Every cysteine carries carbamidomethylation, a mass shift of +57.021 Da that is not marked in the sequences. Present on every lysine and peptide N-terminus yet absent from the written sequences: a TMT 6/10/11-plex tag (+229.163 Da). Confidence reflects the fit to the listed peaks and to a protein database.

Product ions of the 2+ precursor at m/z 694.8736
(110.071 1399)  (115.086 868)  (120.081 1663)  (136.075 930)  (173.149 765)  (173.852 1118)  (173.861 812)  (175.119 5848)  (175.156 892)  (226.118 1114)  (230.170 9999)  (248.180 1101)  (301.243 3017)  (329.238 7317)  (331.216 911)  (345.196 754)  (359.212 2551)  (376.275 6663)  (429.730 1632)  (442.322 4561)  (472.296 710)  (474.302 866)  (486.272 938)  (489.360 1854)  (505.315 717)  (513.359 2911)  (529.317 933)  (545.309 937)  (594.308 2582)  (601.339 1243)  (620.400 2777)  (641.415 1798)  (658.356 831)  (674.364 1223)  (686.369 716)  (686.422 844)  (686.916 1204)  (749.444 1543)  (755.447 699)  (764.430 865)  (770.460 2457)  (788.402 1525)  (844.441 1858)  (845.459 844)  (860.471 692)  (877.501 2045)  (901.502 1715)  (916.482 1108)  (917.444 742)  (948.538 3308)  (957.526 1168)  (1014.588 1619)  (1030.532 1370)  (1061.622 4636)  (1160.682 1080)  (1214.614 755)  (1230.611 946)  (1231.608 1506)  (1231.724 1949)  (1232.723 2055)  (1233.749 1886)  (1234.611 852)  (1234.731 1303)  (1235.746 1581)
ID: ELEGWLQER (prob. 99%)
PTMs: only the fixed ones
Monoisotopic mass: 1387.7299 Da
Error: +2.0 ppm
Share of listed intensity explained: 26%
Cleavages seen: 7 of 8
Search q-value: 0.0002
Protein: Amino acid ABC transporter substrate-binding protein (DQK91_17565, A0A6P1ZCS0)
Position in protein: 254-262
Observed mass: 1387.733 Da
Residues the ladder does not order: Q7-E8
What each peak is: 175.119 (y1) | 545.309 (y4) | 788.402 (y6) | 917.444 (y7) | 1030.532 (y8) | 359.212 (b1) | 472.296 (b2) | 601.339 (b3) | 658.356 (b4) | 844.441 (b5) | 957.526 (b6) | 1214.614 (b8) | 331.216 (a1) | 230.170 (tag ion)

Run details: Sampled organism(s): Oceanidesulfovibrio marinus. Conditions of this sample: run type: fraction series; strain: CS1; material: cells. Enzyme: trypsin. The mass spectrometer used was Q Exactive Plus, with HCD as the fragmentation method.